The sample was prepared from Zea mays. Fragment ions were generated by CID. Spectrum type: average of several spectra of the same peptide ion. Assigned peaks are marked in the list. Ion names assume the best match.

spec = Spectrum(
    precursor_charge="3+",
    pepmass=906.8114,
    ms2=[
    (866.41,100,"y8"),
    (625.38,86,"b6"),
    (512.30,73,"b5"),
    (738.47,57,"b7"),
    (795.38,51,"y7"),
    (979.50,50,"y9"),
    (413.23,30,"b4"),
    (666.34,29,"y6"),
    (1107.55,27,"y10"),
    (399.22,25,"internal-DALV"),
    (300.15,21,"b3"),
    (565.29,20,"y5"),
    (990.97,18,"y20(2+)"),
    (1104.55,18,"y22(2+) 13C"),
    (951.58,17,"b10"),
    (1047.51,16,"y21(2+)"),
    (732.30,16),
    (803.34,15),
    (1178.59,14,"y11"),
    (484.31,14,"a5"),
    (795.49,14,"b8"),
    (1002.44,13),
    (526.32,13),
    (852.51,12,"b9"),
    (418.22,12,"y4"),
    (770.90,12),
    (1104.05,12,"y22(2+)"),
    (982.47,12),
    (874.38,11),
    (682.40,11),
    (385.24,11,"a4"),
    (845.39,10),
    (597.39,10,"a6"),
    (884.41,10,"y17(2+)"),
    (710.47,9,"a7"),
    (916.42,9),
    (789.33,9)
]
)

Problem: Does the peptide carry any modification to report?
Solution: No reportable modification.

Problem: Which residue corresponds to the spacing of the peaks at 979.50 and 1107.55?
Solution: The difference is 128.05, which corresponds to glutamine (Q), residue mass 128.06.

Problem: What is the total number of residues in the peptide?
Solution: Length: 27 residues.

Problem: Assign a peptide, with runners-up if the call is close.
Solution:
1. LDALVIIGGVTSNTDAAQLAETFAEAK | 99%

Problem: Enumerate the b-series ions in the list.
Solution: b3, b4, b5, b6, b7, b8, b9 and b10.